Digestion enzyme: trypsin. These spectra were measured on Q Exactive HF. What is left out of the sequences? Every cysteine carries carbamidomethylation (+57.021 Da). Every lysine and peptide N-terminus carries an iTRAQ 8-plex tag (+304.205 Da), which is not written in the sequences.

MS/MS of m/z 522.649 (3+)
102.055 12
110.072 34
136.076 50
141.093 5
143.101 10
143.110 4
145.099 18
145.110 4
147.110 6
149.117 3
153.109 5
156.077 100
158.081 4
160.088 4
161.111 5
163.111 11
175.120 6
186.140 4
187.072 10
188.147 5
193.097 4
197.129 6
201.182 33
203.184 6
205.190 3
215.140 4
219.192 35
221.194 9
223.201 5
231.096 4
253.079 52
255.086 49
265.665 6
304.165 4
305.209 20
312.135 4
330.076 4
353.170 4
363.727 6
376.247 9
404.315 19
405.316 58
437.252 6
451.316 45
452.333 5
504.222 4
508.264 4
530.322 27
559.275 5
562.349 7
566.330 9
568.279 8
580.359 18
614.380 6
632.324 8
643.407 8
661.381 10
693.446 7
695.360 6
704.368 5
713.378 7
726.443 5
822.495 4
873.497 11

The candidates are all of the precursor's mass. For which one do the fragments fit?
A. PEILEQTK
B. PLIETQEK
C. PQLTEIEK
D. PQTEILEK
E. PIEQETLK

C - PQLTEIEK. Count of matched b and y ions: 1 for A, 2 for B, 7 for C, 5 for D and 1 for E.

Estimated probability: 99%
What each peak is:
- 451.316: y1
- 580.359: y2
- 693.446: y3
- 822.495: y4
- 530.322: b2
- 643.407: b3
- 873.497: b5
- 562.349: y2-18
- 726.443: b4-18
- 102.055: immonium E
- 305.209: tag ion